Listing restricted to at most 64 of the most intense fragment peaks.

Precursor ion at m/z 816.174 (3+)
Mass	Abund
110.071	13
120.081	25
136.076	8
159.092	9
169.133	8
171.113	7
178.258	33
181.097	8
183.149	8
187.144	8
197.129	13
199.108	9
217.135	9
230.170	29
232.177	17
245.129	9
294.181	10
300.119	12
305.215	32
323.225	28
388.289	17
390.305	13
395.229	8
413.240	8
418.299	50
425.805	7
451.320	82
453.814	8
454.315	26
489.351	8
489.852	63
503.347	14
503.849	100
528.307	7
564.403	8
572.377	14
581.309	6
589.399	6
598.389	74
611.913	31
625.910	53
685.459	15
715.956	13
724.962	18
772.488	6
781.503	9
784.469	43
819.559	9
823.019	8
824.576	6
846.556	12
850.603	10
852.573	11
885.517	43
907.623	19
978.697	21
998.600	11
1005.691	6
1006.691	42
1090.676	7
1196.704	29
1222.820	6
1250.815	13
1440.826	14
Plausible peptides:
1) (+304.21)-IK(+304.21)GVPFPTLTWFK(+304.21) (confidence 0.99)
Mods: a TMTpro tag on the N-terminus, a TMTpro tag on K2 and a TMTpro tag on K13
Intensity explained: 67%
Taxon: Mus musculus
Ions assigned: 503.849 = b4++, 451.320 = y1+, 598.389 = y2+, 625.910 = b6++, 418.299 = b1+, 885.517 = y4+, 784.469 = y3+, 1006.691 = b4+, 305.215 = tag ion, 1196.704 = y7+, 454.315 = b3++, 120.081 = F immonium, 978.697 = a4+, 907.623 = b3+, 724.962 = b8++, 1440.826 = y9+, 390.305 = a1+, 197.129 = int. VP, 715.956 = b8-H2O++, 1250.815 = b6+, 998.600 = y5+, 850.603 = b2+, 217.135 = int. PF-CO, 199.108 = int. PT, 159.092 = W immonium, 245.129 = int. PF, 781.503 = b9++, 169.133 = int. VP-CO, 413.240 = int. PTLT, 181.097 = int. PT-H2O, 823.019 = b10-H2O++, 425.805 = b2++, 171.113 = int. PT-CO, 589.399 = int. K(+304.21)GV, 1222.820 = a6+

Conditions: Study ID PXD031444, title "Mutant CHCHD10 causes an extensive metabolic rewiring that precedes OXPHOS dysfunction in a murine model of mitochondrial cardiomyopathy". Species of origin: Mus musculus. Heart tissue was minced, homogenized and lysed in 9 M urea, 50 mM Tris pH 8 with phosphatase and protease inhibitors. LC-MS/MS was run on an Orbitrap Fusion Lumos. The sample: material: heart. Protein digestion was performed with trypsin. These are HCD spectra acquired on Orbitrap Fusion Lumos.